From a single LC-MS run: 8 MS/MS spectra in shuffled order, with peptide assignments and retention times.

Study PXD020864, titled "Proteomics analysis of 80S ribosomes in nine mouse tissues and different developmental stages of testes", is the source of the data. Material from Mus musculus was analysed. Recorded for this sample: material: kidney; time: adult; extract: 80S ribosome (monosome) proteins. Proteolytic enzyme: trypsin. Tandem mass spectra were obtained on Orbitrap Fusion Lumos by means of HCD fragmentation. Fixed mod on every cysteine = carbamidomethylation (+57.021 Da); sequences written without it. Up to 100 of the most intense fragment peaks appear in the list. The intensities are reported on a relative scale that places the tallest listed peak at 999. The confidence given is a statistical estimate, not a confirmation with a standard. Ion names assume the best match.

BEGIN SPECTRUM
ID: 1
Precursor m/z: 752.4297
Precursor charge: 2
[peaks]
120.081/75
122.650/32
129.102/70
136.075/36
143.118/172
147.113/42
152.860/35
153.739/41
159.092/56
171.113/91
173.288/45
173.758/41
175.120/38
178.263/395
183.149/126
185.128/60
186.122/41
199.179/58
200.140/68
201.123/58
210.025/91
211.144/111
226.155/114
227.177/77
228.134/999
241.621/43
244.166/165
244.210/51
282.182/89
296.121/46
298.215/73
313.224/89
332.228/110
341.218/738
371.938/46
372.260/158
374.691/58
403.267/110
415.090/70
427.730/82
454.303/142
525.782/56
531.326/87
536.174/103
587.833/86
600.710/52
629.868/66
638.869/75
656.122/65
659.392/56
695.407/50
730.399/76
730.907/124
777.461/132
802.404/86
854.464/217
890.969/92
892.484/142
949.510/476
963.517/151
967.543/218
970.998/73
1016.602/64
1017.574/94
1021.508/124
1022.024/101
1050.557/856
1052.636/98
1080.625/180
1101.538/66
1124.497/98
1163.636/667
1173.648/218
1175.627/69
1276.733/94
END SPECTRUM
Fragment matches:
mz,ion
120.081,imm. F
129.102,y1-H2O
147.113,y1
186.122,internal GK
199.179,internal LL-CO
200.140,a2
227.177,internal LL
228.134,b2
313.224,a3
332.228,y3
341.218,b3
403.267,y4
454.303,b4
525.782,y10++
531.326,y5
629.868,y12-H2O++
638.869,y12++
695.407,y13++
777.461,y7
892.484,y8
949.510,y9
1050.557,y10
1163.636,y11
1276.733,y12
Peptide: [Carbamyl]-ALLLTGDFVQAGKK
Chance of being right: 0.85
Recorded at 74.7 min

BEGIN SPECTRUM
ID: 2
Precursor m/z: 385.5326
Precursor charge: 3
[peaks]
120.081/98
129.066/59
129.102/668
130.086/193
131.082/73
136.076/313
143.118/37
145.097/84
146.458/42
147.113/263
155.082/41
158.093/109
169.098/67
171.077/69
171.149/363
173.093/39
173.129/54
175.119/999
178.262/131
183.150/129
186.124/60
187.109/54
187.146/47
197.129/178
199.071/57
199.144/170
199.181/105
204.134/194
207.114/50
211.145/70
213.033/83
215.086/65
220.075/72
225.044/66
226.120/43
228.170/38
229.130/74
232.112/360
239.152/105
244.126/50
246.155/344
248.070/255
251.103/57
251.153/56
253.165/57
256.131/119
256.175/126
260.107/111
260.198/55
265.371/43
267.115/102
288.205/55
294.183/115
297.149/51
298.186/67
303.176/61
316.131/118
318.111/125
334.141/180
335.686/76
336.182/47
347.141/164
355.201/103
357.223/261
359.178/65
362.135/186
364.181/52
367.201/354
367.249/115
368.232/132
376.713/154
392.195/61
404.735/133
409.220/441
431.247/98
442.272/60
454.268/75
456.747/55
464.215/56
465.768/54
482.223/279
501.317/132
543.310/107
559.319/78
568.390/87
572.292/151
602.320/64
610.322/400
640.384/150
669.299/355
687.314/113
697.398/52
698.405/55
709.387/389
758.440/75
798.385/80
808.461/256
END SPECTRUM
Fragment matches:
mz,ion
129.102,y1-H2O
130.086,y1-NH3
136.076,imm. Y
147.113,y1
186.124,y2-H2O
187.109,y2-NH3
204.134,y2
220.075,a2
248.070,b2
297.149,y5-NH3++
347.141,b3
355.201,y6++
359.178,internal CVV
367.201,y3
404.735,y7++
454.268,y8++
464.215,y4-H2O
482.223,y4
610.322,y5
709.387,y6
808.461,y7
Peptide: SCVVVKDYGK
Chance of being right: 0.99
Recorded at 15.6 min

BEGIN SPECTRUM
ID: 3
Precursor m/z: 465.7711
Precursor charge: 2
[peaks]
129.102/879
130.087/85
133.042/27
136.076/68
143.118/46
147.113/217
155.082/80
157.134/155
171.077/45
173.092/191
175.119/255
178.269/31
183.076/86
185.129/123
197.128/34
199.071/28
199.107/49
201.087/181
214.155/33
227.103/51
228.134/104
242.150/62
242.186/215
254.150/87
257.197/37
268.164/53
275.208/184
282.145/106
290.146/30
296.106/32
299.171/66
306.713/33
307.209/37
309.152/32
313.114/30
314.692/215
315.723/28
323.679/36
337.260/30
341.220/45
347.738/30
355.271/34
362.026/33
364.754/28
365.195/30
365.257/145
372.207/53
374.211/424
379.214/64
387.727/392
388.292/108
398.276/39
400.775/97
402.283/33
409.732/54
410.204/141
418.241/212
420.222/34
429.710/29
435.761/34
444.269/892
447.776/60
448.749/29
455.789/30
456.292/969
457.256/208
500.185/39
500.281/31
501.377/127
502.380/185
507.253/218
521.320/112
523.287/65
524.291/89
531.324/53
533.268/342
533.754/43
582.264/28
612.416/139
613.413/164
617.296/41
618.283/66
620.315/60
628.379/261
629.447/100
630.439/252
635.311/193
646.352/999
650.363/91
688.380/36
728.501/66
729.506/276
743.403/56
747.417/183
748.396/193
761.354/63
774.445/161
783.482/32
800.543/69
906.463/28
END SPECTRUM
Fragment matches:
mz,ion
129.102,a1
175.119,y1
257.197,a2
268.164,b2-NH3
290.146,y2
323.679,y5++
379.214,y6-NH3++
387.727,y6++
398.276,b3
418.241,y3
457.256,precursor-NH3++
533.268,y4
646.352,y5
774.445,y6
Peptide: [Carbamyl]-LKLDKDR
Chance of being right: 0.85
Recorded at 16.4 min

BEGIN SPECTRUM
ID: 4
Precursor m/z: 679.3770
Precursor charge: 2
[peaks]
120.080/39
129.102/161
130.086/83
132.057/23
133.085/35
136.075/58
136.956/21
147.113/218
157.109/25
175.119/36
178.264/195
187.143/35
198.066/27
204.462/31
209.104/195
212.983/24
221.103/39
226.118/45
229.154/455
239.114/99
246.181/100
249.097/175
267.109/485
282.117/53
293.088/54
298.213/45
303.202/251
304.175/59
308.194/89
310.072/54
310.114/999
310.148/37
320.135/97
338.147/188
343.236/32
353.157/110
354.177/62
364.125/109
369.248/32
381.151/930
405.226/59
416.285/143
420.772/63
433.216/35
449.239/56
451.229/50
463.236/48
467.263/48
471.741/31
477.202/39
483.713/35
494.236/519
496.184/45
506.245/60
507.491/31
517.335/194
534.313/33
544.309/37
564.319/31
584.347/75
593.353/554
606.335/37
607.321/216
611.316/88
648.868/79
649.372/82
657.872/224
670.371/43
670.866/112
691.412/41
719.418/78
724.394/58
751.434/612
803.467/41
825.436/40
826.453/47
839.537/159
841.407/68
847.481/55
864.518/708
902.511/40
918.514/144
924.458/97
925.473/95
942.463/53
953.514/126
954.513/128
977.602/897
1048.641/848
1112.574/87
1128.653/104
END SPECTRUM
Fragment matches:
mz,ion
129.102,y1-H2O
130.086,y1-NH3
136.075,imm. Y
147.113,y1
209.104,internal HA
229.154,y2-NH3
246.181,y2
282.117,a2
298.213,internal ALL
303.202,y3
310.114,b2
353.157,a3
369.248,internal ALLA
381.151,b3
416.285,y4
449.239,internal LAYT
471.741,b8++
494.236,b4
517.335,y5
584.347,y11-H2O++
593.353,y11++
607.321,b5
670.371,precursor-H2O++
670.866,precursor-NH3++
751.434,y7
864.518,y8
924.458,b8-H2O
942.463,b8
977.602,y9
1048.641,y10
1112.574,b10
Peptide: [Carbamyl]-EHALLAYTLGVK
Chance of being right: 0.90
Recorded at 69.8 min

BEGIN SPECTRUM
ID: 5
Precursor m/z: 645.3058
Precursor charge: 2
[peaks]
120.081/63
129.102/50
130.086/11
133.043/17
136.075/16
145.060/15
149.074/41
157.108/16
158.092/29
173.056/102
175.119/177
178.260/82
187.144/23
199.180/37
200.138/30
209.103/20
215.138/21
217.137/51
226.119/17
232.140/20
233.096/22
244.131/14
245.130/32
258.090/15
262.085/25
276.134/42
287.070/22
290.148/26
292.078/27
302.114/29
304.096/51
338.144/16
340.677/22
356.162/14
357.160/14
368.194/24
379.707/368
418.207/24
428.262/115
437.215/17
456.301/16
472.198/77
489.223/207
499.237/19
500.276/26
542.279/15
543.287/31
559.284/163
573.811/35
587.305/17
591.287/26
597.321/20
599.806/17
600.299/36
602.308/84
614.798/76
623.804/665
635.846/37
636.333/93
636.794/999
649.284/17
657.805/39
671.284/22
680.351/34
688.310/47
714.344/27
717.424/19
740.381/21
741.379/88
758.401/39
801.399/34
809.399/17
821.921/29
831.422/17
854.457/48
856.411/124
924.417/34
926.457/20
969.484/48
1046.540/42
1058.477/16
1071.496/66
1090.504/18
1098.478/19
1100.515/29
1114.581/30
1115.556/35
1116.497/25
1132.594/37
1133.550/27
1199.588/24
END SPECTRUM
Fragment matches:
mz,ion
133.043,imm. C(cam)
145.060,a1
157.108,y1-H2O
158.092,y1-NH3
173.056,b1
175.119,y1
217.137,internal MI-CO
232.140,y2
245.130,internal MI
258.090,internal PC
304.096,b2
379.707,y6++
472.198,y4-NH3
489.223,y4
559.284,y9++
602.308,y5
636.794,precursor-NH3++
671.284,b5-NH3
688.310,b5
741.379,y6-NH3
758.401,y6
801.399,b6
856.411,y7-NH3
969.484,y8-NH3
1058.477,b8
1098.478,b9-NH3
Peptide: [Carbamyl]-EMIDRIPCGR
Chance of being right: 0.90
Recorded at 50.6 min

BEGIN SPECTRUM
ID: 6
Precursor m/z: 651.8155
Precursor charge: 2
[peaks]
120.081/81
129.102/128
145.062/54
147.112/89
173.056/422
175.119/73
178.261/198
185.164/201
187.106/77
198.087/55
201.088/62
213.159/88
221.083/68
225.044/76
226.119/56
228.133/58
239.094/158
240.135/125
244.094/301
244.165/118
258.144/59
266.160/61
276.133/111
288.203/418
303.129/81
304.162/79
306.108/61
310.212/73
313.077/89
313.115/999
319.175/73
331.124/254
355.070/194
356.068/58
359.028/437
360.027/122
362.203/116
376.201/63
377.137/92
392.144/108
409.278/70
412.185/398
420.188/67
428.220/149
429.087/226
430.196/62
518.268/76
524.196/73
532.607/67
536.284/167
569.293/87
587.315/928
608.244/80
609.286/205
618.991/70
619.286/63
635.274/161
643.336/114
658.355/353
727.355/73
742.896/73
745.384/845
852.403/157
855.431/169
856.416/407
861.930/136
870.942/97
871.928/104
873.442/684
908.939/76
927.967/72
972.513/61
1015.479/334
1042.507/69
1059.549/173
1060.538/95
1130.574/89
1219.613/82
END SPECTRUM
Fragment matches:
mz,ion
129.102,y1-H2O
145.062,a1
147.112,y1
173.056,b1
187.106,internal SV
226.119,internal PQ
228.133,internal VQ
240.135,internal ASV-H2O
244.094,b2
258.144,internal ASV
303.129,a3
313.115,b3-H2O
331.124,b3
362.203,y4
412.185,b4-H2O
428.220,y9-H2O++
430.196,b4
569.293,y6-H2O
587.315,y6
658.355,y7
745.384,y8
855.431,y9-H2O
856.416,y9-NH3
873.442,y9
972.513,y10
1042.507,y11-NH3
1059.549,y11
1130.574,y12
Peptide: [Carbamyl]-EASVQSAPQGGTK
Chance of being right: 0.90
Recorded at 21.5 min

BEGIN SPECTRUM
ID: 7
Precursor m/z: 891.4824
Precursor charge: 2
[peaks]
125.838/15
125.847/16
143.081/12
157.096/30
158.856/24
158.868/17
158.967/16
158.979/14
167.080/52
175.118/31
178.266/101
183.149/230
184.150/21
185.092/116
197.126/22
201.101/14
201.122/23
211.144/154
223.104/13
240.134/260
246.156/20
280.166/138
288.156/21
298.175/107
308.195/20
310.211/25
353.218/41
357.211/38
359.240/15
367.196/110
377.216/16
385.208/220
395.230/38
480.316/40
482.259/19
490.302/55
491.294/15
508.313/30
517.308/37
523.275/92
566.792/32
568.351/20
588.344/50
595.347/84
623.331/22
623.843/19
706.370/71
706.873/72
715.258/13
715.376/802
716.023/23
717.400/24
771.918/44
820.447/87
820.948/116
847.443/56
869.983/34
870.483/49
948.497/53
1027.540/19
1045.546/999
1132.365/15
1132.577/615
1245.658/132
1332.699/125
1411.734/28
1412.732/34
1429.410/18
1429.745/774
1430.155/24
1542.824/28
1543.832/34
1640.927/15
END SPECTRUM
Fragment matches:
mz,ion
143.081,b1
157.096,internal PS-CO
167.080,internal PS-H2O
175.118,y1
183.149,internal PL-CO
184.150,internal PL-CO iso1
185.092,internal PS
201.122,internal SL
211.144,internal PL
240.134,b2
246.156,y2
280.166,internal LPS-H2O
288.156,internal SLS
298.175,internal LPS
308.195,internal PLP
353.218,b3
359.240,y3
385.208,internal PSLS
395.230,internal PLPS
482.259,internal PSLSP
508.313,internal PLPSL
517.308,y5
523.275,y10++
566.792,y11++
588.344,y6
595.347,internal PLPSLS
623.331,y12++
706.370,y14-H2O++
706.873,y14-H2O++ iso1
715.376,y14++
771.918,y15++
820.447,y16++
820.948,y16++ iso1
847.443,y8
948.497,y9
1027.540,y10-H2O
1045.546,y10
1132.577,y11
1245.658,y12
1332.699,y13
1411.734,y14-H2O
1412.732,y14-NH3
1429.745,y14
1542.824,y15
1543.832,y15 iso1
Peptide: [Carbamyl]-VPLPSLSPTMQAGTIAR
Chance of being right: 0.85
Recorded at 80.5 min

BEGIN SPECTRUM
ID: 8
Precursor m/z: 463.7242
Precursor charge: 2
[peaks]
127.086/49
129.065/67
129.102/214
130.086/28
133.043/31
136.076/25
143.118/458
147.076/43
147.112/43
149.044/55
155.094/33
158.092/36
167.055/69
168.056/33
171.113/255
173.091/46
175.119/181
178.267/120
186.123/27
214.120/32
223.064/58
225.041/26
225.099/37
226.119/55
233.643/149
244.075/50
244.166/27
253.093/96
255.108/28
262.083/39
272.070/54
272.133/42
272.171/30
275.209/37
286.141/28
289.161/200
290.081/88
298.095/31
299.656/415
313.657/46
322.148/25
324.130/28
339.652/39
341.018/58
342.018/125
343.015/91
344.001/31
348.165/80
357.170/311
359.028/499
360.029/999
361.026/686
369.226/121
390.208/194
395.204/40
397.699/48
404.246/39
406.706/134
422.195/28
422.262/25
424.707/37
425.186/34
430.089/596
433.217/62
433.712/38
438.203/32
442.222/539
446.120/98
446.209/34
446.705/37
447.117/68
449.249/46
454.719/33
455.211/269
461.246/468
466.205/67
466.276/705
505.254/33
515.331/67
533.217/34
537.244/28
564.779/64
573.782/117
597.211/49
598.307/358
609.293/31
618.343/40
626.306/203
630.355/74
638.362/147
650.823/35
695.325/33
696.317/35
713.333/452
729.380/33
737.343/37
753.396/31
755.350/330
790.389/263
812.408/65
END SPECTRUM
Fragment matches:
mz,ion
158.092,y1-NH3
175.119,y1
186.123,a2
214.120,b2
272.133,y2-NH3
289.161,y2
299.656,y5++
324.130,internal DHA
348.165,y6-H2O++
357.170,y6++
390.208,y3
397.699,y7-H2O++
406.706,y7++
454.719,precursor-H2O++
455.211,precursor-NH3++
461.246,y4
466.205,b4
537.244,b5
598.307,y5
695.325,y6-H2O
696.317,y6-NH3
713.333,y6
812.408,y7
Peptide: [Carbamyl]-AVDHATNR
Chance of being right: 0.85
Recorded at 10.6 min